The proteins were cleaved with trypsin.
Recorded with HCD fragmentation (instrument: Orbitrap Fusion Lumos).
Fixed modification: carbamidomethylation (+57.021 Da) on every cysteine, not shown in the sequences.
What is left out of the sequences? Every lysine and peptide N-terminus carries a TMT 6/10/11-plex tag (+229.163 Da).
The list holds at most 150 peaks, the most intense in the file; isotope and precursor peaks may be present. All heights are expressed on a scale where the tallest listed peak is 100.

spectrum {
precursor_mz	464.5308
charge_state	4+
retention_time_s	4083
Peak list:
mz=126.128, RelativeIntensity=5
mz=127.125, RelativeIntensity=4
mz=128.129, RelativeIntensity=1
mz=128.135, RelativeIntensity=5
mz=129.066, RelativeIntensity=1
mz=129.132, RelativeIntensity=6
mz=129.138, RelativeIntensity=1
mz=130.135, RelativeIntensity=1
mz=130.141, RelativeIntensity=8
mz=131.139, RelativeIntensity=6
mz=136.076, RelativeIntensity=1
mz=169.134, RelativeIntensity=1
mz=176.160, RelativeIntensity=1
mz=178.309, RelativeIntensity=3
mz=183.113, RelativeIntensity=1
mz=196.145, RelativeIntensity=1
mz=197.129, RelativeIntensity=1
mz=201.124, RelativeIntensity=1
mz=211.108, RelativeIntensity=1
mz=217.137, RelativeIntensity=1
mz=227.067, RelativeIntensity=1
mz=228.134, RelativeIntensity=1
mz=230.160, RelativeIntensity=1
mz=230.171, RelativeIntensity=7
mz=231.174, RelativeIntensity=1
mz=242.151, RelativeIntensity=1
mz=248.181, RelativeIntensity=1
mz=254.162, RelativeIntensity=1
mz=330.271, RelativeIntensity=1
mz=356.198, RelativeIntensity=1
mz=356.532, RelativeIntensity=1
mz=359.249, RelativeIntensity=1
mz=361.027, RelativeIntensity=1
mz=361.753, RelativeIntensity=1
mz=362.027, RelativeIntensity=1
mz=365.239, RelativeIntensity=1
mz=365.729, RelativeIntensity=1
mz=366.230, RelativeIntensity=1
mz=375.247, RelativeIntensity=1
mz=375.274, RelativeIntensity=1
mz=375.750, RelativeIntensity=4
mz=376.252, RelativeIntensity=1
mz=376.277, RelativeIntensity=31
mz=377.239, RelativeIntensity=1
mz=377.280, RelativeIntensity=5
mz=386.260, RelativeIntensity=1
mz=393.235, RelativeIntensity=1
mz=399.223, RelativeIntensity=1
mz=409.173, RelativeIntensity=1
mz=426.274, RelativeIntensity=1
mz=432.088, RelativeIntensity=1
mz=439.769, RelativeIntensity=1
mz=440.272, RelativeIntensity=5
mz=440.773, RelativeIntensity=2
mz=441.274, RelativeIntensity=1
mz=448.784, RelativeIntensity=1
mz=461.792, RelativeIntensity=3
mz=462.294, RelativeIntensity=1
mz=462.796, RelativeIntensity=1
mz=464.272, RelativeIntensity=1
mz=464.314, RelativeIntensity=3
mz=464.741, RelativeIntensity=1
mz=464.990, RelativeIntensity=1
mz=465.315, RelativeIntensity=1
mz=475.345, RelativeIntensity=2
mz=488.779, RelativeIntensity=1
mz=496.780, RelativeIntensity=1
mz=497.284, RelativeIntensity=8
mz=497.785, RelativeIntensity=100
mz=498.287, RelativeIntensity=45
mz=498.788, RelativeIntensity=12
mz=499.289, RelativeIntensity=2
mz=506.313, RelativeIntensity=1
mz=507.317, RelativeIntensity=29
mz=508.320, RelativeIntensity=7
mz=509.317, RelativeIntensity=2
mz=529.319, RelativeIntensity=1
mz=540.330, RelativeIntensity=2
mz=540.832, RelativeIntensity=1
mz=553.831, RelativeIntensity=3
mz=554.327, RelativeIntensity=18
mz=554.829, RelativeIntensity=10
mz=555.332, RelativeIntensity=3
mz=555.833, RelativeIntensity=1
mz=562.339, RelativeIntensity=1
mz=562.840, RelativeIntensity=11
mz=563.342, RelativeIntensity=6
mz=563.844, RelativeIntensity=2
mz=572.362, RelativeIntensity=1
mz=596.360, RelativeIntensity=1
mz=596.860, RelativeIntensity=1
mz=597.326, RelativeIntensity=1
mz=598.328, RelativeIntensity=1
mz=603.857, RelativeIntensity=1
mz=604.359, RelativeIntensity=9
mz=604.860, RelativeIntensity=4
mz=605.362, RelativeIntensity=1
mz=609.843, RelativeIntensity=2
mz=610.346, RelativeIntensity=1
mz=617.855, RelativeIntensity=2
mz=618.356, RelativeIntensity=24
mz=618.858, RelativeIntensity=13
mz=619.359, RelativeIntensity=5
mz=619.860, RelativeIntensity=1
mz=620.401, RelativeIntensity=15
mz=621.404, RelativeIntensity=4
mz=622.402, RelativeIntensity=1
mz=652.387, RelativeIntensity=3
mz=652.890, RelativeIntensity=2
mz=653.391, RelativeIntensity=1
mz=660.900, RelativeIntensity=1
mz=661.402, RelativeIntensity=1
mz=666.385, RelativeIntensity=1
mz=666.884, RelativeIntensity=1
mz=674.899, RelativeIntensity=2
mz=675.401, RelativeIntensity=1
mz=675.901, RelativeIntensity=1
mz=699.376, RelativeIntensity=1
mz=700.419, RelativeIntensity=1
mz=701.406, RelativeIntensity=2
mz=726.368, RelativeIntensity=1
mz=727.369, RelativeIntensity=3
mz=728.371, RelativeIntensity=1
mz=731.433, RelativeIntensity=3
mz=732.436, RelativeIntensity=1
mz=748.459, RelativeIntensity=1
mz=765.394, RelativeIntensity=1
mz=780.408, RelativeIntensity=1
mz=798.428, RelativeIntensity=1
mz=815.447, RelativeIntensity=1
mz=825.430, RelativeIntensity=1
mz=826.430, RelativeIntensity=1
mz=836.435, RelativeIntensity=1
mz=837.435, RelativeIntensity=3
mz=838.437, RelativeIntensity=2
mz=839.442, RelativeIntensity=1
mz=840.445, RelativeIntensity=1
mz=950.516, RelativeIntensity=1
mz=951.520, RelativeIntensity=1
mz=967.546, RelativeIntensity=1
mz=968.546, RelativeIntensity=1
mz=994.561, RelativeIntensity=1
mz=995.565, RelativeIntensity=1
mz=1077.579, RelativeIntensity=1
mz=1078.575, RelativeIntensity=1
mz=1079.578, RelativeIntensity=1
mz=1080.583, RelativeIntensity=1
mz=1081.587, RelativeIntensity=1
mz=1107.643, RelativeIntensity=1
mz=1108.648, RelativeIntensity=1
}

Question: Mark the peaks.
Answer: 376.277 y1, 507.317 y2, 254.162 y2(2+), 620.401 y3, 748.459 y4, 393.235 b1, 375.750 b2(2+), 440.272 b3(2+), 994.561 b4, 497.785 b4(2+), 1107.643 b5, 554.327 b5(2+), 618.356 b6(2+), 674.899 b7(2+), 359.249 y1-17, 731.433 y4-17, 488.779 b4-18(2+), 609.843 b6-17(2+), 666.385 b7-17(2+), 365.239 a1, 242.151 internal IQ, 136.076 Imm-Y, 230.171 cleaved tag, 126.128 reporter ion, 127.125 reporter ion, 128.129 reporter ion, 128.135 reporter ion, 129.132 reporter ion, 129.138 reporter ion, 130.135 reporter ion, 130.141 reporter ion, 131.139 reporter ion, 231.174 cleaved tag isotope, 376.252 b2(2+) isotope, 377.280 y1 isotope, 440.773 b3(2+) isotope, 441.274 b3(2+) 2nd isotope, 498.287 b4(2+) isotope, 498.788 b4(2+) 2nd isotope, 499.289 b4(2+) 3rd isotope, 508.320 y2 isotope, 554.829 b5(2+) isotope, 555.332 b5(2+) 2nd isotope, 555.833 b5(2+) 3rd isotope, 610.346 b6-17(2+) isotope, 618.858 b6(2+) isotope, 619.359 b6(2+) 2nd isotope, 619.860 b6(2+) 3rd isotope, 621.404 y3 isotope, 622.402 y3 2nd isotope, 666.884 b7-17(2+) isotope, 675.401 b7(2+) isotope, 675.901 b7(2+) 2nd isotope, 732.436 y4-17 isotope, 995.565 b4 isotope, 1108.648 b5 isotope

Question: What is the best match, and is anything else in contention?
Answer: YKEDIQLMK, 99%

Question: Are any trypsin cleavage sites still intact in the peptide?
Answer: Missed after K2; count 1.

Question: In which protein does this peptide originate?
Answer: Beta-D-glucopyranosyl abscisate beta-glucosidase (BGLU18, Q9SE50), residues 99 to 107; number of other genes with the same peptide: 14.